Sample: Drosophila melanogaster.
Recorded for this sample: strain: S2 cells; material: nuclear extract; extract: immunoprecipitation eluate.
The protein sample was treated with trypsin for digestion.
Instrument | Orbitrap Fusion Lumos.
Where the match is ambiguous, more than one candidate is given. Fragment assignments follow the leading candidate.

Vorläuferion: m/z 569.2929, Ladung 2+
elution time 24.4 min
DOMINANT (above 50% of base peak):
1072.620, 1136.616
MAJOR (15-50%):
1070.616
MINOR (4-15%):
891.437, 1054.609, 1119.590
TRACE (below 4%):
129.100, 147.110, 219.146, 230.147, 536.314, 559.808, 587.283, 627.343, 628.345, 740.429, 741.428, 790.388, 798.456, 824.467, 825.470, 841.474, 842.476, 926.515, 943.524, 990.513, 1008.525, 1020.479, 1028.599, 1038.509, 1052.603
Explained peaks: 147.110 is y1 +K, 790.388 is y7, 891.437 is y8 +T, 1038.509 is y9 +F, 219.146 is a2
Candidates, best first: {"VFTNTEAIDK": 0.85}
Modifications: none
Calculated mass: 1136.5714 Da
Mass error: -0.1 ppm
Matched intensity: 5%
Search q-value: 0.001
Protein match: RNA-binding protein squid (sqd, Q08473)
Position in protein: 103-112
Species: Drosophila melanogaster
Peptide ends: one end was not made by the enzyme
Residues whose order the peaks leave open: N4-D9